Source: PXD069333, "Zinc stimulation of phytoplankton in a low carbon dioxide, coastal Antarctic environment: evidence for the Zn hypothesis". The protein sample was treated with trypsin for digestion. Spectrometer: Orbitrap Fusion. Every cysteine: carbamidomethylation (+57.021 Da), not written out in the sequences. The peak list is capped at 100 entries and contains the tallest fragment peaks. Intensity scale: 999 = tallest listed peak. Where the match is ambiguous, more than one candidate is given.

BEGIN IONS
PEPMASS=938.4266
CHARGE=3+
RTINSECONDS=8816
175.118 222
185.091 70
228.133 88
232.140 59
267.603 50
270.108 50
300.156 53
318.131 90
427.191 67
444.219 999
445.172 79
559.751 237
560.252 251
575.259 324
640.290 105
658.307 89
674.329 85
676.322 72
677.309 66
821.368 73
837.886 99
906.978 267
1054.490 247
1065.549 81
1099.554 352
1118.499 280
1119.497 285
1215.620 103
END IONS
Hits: {"TTDVTGTIVQFTGDDGSPAEM[Oxidation]VMPGDR": "fairly high, 90%"}
Formula: C116H185N31O46S2 | Calculated monoisotopic mass: 2812.2531 Da | Mass error: +1.7 ppm | Intensity explained: 69% | Precursor neutral mass: 2812.258 Da | Order taken from the database: T1-D3, V4-G6, I8-S17, P18-E20, V22-M23, P24-D26
What each peak is: {"175.118": "y1", "185.091": "b2-H2O", "228.133": "internal-VQ", "270.108": "internal-PGD", "318.131": "b3", "427.191": "y4-NH3", "444.219": "y4", "445.172": "internal-PAEM[Oxidation]", "559.751": "y10++", "560.252": "y10++ M+1", "575.259": "b6", "658.307": "b7-H2O", "674.329": "y6", "676.322": "b7", "821.368": "y7", "1118.499": "y10", "1119.497": "y10 M+1"}